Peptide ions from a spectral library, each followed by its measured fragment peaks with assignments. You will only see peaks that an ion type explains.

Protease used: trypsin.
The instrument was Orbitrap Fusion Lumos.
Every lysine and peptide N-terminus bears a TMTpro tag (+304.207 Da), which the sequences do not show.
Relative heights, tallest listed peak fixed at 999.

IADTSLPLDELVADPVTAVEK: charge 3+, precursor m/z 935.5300
169.133;44[internal PV-CO]  197.127;41[internal PV]  211.143;29[internal LP]  245.076;44[internal DE]  280.165;53[internal SLP-H2O]  298.175;50[internal SLP]  326.170;310[internal PLD]  358.159;39[internal LDE]
369.212;49[internal PVTA]  418.297;52[b1]  451.318;185[y1]  455.212;464[internal PLDE]  524.320;65[y7(2+)]  568.295;117[internal PLDEL]  580.360;326[y2]  604.360;78[b3]
667.362;29[internal PLDELV]  679.429;236[y3]  705.407;45[b4]  750.465;158[y4]  774.428;122[b5-H2O]  792.439;269[b5]  851.512;215[y5]  877.526;64[a6]
887.512;286[b6-H2O]  905.522;999[b6]  950.579;41[y6]  1047.633;342[y7]  1115.661;57[b8]  1162.659;116[y8]  1230.687;48[b9]  1233.698;113[y9]
1332.763;33[y10]  1359.727;96[b10]  1472.817;46[b11]  1571.889;29[b12]  1757.934;64[b14]
P(correct): 0.99

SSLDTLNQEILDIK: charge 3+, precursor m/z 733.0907
228.134;58[internal LN]  240.098;57[internal QE-H2O]  243.109;147[internal NQ]  258.108;116[internal QE]  305.215;61[cleaved tag]  372.151;180[internal NQE]  392.246;99[b1]  451.320;999[y1]
461.266;134[b2-H2O]  479.277;56[b2]  564.406;627[y2]  592.362;254[b3]  679.430;654[y3]  707.388;608[b4]  790.431;270[b5-H2O]  792.514;576[y4]
808.437;824[b5]  893.526;141[a6]  903.511;126[y13(2+)]  905.602;160[y5]  921.522;554[b6]  1035.555;299[b7]  1292.671;104[b9]
P(correct): 0.99

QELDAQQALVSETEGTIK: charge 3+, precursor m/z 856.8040
305.214;90[cleaved tag]  451.319;999[y1]  562.315;238[b2]  564.405;347[y2]  675.400;183[b3]  722.474;323[y4]  790.424;352[b4]  861.464;277[b5]
952.562;148[y6]  989.522;249[b6]  1188.609;115[b8]  1400.766;100[b10]
P(correct): 0.99